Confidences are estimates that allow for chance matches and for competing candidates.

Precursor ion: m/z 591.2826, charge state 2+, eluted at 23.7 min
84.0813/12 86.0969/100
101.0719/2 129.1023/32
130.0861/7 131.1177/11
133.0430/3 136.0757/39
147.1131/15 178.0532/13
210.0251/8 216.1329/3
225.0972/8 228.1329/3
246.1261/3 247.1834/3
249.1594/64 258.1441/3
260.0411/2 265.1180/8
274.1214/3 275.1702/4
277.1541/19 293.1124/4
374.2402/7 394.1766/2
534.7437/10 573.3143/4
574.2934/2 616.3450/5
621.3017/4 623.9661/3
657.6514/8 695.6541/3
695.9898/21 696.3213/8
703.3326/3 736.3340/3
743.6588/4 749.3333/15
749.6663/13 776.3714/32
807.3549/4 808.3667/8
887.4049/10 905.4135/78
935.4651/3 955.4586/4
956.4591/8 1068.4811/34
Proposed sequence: IYEC[+57.0215]NQVQK
How sure: 99%
Matched intensity: 74% | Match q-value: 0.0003 | Protein: Zinc finger protein 766 (ZNF766, Q5HY98) | Protein positions: 130-138 | Residues whose order the peaks leave open: N5-Q6
Fragment annotation: [(84.0813, "imm. K-NH3"), (86.0969, "imm. L/I"), (101.0719, "imm. Q"), (129.1023, "y(1)-H2O"), (130.0861, "y(1)-NH3"), (133.0430, "imm. C(cam)"), (136.0757, "imm. Y"), (147.1131, "y(1)"), (228.1329, "internal QV"), (249.1594, "a(2)"), (258.1441, "y(2)-NH3"), (265.1180, "internal YE-CO"), (275.1702, "y(2)"), (277.1541, "b(2)"), (293.1124, "internal YE"), (374.2402, "y(3)"), (534.7437, "y(8)²⁺"), (616.3450, "y(5)"), (776.3714, "y(6)"), (887.4049, "y(7)-H2O"), (905.4135, "y(7)"), (1068.4811, "y(8)")]
Looks chimeric with: LC[+57.0215]DTSSARQESTSKADLNC[+57.0215]SK (4+, m/z 590.27): b(2) 274.1214, y(3) 394.1766, y(5) 621.3017, y(6) 736.3340, y(8) 935.4651

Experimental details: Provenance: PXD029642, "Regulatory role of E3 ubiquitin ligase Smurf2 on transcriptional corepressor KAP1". The analysed material came from Homo sapiens. The sample: strain: HEK293T; material: cells; genotype: FLAG-KAP1 overexpression. Proteolysis: trypsin. The peptide ions were fragmented by HCD; the mass spectrometer was Q Exactive.